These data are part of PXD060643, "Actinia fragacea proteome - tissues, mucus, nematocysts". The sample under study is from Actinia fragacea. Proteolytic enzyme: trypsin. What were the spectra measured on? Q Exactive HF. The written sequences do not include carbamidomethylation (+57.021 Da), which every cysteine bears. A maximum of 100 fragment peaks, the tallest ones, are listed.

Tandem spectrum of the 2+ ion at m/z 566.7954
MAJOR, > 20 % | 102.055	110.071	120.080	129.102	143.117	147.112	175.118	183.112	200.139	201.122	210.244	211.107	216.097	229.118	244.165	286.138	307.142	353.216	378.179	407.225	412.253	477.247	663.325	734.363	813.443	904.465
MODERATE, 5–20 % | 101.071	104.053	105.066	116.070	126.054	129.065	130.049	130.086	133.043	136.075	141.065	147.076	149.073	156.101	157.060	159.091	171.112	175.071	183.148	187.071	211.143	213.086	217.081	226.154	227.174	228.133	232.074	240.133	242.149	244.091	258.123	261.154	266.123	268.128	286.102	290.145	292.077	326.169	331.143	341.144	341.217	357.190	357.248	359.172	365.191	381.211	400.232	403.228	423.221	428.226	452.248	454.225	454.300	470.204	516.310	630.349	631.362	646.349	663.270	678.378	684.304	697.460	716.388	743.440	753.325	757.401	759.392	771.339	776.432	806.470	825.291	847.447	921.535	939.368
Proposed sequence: EVGIAWVACK [near certain, 99%]
Formula: C51H81N13O14S
Bond coverage: 8 of 9
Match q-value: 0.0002
Order taken from the database: E1-V2
Matched peaks: {"102.06": "a1", "129.10": "y1-H2O", "130.09": "y1-NH3", "133.04": "immonium C(cam)", "147.11": "y1", "159.09": "immonium W", "201.12": "a2", "211.11": "b2-H2O", "229.12": "b2", "242.15": "internal GIA", "268.13": "b3-H2O", "286.14": "b3", "307.14": "y2", "331.14": "internal VAC", "341.22": "internal VGIA", "357.19": "internal AWV", "359.17": "y6-NH3 2+", "378.18": "y3", "381.21": "b4-H2O", "428.23": "internal GIAW", "452.25": "b5-H2O", "477.25": "y4", "663.33": "y5", "734.36": "y6", "847.45": "y7", "904.47": "y8"}